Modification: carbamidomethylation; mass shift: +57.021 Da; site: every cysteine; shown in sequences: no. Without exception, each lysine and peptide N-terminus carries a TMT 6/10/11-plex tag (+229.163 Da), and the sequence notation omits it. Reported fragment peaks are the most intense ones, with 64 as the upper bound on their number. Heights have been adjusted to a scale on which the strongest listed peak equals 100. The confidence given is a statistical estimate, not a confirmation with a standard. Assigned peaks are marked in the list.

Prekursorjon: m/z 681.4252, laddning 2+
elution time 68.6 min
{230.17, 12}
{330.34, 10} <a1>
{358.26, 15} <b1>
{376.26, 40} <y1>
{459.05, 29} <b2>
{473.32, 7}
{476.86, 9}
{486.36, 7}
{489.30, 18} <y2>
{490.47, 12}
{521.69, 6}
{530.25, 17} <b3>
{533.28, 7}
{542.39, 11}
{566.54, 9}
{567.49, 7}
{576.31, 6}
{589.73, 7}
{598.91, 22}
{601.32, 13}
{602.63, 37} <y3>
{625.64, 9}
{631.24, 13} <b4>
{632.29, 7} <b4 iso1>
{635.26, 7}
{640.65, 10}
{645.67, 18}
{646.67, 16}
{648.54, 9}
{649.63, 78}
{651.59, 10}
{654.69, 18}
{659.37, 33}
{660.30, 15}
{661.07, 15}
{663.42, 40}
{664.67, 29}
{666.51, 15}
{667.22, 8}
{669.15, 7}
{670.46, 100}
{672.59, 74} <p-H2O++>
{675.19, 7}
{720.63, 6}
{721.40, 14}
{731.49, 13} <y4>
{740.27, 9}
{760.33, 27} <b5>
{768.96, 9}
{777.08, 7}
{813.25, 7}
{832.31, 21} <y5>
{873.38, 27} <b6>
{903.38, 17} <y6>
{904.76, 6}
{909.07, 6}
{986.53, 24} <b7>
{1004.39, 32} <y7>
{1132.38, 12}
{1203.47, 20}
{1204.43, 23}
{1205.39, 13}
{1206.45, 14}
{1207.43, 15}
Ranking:
  QTATQ[+0.9840]LLK, 0.99
PTMs: deamidation on Q5
Molecular formula: C55[13C]8H110N12[15N]2O18
Calculated monoisotopic mass: 1360.8332 Da
Intensity explained: 36%
Bonds covered: 7 of 7
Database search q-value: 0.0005
Organism: Homo sapiens
Order not fixed by the main ion series: none

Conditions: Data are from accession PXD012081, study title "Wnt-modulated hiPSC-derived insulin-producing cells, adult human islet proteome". Organism of origin: Homo sapiens. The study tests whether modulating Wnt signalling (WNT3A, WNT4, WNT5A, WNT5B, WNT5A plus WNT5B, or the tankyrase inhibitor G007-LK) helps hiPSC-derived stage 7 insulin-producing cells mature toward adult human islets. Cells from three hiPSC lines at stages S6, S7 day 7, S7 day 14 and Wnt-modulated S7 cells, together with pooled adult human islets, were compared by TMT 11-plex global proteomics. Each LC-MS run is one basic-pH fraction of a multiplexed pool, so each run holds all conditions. Recorded for this sample: run type: fraction series; material: hiPSC-derived pancreatic endocrine cells and adult pancreatic islets (mixed in TMT pool); extract: basic pH reversed-phase peptide fraction. Digestion protease: trypsin. Recorded with CID fragmentation (instrument: Orbitrap Fusion). Low-resolution MS/MS; allow 0.5 m/z on fragment masses.